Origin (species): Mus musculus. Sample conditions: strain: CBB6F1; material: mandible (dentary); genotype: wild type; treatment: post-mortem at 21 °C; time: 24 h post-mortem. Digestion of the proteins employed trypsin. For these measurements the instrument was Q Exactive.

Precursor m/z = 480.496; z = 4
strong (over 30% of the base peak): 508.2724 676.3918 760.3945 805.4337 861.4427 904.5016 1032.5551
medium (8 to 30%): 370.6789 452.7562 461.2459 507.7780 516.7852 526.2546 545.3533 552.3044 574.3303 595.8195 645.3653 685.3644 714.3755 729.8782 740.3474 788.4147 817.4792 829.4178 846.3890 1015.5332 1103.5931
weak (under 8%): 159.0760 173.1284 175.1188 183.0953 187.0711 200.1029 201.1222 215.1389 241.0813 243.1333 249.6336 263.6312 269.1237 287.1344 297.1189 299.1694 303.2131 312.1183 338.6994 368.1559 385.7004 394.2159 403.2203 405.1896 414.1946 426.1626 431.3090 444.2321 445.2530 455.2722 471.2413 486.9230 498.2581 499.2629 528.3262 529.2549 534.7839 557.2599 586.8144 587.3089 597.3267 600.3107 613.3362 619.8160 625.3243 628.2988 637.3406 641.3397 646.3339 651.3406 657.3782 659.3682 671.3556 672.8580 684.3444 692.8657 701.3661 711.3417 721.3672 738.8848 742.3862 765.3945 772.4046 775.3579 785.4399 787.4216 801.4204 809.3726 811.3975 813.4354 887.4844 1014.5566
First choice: LEEAGGATSAQVEMNKKR (confident, 99%)
Mods: none | Formula: C78H135N25O29S | Monoisotopic mass: 1917.9578 Da | Share of listed intensity explained: 59% | Cleavages seen: 14 of 17 | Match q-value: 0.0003 | Organism: Mus musculus | Stretches of unproven order: L1-E2, E3-A4
Fragment assignments: 159.0760: int SA | 175.1188: y1 | 200.1029: int AQ | 215.1389: a2 | 243.1333: b2 | 269.1237: int SAQ-18 | 287.1344: int SAQ | 299.1694: int AQV | 303.2131: y2 | 338.6994: y5(2+) | 394.2159: y6-18(2+) | 403.2203: y6(2+) | 431.3090: y3 | 452.7562: y7(2+) | 507.7780: y8-18(2+) | 508.2724: y8-17(2+) | 516.7852: y8(2+) | 528.3262: y4-17 | 545.3533: y4 | 552.3044: y9(2+) | 557.2599: b6 | 586.8144: y10-18(2+) | 587.3089: y10-17(2+) | 595.8195: y10(2+) | 628.2988: b7 | 637.3406: y11-18(2+) | 646.3339: y11(2+) | 659.3682: y5-17 | 672.8580: y12-18(2+) | 676.3918: y5 | 701.3661: y13-18(2+) | 729.8782: y14-18(2+) | 738.8848: y14(2+) | 765.3945: y15-18(2+) | 787.4216: y6-18 | 788.4147: y6-17 | 805.4337: y6 | 887.4844: y7-17 | 904.5016: y7 | 1014.5566: y8-18 | 1015.5332: y8-17 | 1032.5551: y8 | 1103.5931: y9